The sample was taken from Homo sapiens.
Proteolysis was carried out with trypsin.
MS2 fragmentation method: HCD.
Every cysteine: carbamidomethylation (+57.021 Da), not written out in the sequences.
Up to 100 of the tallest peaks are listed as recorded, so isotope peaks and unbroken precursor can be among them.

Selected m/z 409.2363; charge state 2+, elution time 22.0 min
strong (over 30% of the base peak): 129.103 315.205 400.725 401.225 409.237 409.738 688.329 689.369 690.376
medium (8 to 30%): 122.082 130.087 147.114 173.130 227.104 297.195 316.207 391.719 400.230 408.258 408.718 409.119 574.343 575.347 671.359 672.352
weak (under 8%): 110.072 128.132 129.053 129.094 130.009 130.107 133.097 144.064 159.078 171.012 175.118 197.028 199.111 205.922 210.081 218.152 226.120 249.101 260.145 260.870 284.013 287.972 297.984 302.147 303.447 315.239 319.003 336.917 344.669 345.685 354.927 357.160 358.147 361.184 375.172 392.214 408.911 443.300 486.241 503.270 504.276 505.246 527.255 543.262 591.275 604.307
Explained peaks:
y1 +K 147.114
y2 +A 218.152
y3 +P 315.205
y4 +K 443.300
y5 +M 574.343
y6 +D 689.369
b3 +KDM 375.172
b4 +K 503.270
b6 +PA 671.359
y1-H2O 129.103
y1-NH3 130.087
y3-H2O 297.195
b2-H2O 226.120
b2-NH3 227.104
b3-H2O 357.160
b3-NH3 358.147
b4-NH3 486.241
p-H2O²⁺ 400.230
p-NH3²⁺ 400.725
p²⁺ 409.237
internal-MK 260.145
y1-H2O 13C 130.107
y3 13C 316.207
p-NH3²⁺ 13C 401.225
p²⁺ 13C 409.738
b4 13C 504.276
y5 13C 575.347
y6 13C 690.376
Top candidate: KDMKPAK
Probability: 99%
PTMs: none
Molecular formula: C35H64N10O10S
Calculated mass: 816.4528 Da
Share of listed intensity explained: 78%
Bonds covered: 6 of 6
Species: Homo sapiens
Neutral mass: 816.458 Da
Residues the ladder does not order: none